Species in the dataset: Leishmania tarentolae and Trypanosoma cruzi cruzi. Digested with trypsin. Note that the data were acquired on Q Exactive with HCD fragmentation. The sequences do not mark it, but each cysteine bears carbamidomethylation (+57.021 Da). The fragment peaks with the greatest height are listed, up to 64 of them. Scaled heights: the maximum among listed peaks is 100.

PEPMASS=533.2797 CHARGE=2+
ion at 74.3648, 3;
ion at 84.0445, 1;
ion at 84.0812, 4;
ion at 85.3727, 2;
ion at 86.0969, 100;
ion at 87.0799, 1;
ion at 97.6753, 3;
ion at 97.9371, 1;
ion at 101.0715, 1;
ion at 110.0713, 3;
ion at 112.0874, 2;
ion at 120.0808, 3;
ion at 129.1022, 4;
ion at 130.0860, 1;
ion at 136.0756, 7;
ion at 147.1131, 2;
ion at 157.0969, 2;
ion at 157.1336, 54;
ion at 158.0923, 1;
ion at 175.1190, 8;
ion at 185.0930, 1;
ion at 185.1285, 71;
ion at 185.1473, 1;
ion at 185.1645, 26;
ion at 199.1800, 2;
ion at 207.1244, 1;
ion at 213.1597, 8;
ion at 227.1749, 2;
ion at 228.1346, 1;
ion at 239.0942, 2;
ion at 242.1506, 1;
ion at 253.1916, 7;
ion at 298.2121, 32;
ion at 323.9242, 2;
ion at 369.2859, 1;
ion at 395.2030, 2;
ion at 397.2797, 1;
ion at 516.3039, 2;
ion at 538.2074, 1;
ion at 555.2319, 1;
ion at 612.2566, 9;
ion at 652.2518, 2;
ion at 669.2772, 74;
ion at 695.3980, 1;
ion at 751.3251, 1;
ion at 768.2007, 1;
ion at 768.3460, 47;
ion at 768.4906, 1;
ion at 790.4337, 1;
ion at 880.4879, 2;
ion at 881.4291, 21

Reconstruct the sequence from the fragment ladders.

The precursor, m/z 533.2797 with charge state 2+, has neutral mass 1064.545 Da.

The y ladder begins at 19.018 (water plus a proton) and is read from the C-terminus:
y1 175.1190: +156.1012 = R
y3 395.2030: +220.0840 = a gap that may be G + Y (this step gives no order)
y4 555.2319: +160.0289 = C(+57.02)
y5 612.2566: +57.0247 = G
y6 669.2772: +57.0206 = G
y7 768.3460: +99.0688 = V
y8 881.4291: +113.0831 = L/I
Delta mass, final y ion to intact peptide (MH+): 184.12 = a gap that may be A + L/I (this step gives no order)

b ions: N-terminus first, starting mass one proton (1.007):
b2 185.1285: +184.1212 = a gap that may be A + L/I (this step gives no order)
b3 298.2121: +113.0836 = L/I
b4 397.2797: +99.0676 = V

Sequence with mass gaps: (184.1212 Da)LVGGC(220.0840 Da)R. Mass does not tell L from I, so L stands for either.

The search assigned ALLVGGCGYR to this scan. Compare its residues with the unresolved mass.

184.1212 = AL (calculated 184.121)
220.0840 = GY (calculated 220.085)
The peptide's calculated mass is 1064.544 Da.

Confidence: very high, 99%
Peak identities:
ion	m/z
L/I immonium	86.10
y6+	669.28
b2+	185.13
a2+	157.13
y7+	768.35
b3+	298.21
int LV-CO	185.16
y8+	881.43
y5+	612.26
int LV	213.16
y1+	175.12
Y immonium	136.08
int VG-CO	129.10
R-NH3 immonium	112.09
int LL-CO	199.18
y3+	395.20
int VG	157.10
int LL	227.17
y6-NH3+	652.25
y4+	555.23
a4+	369.29
y4-NH3+	538.21
y1-NH3+	158.09
b4+	397.28
y7-NH3+	751.33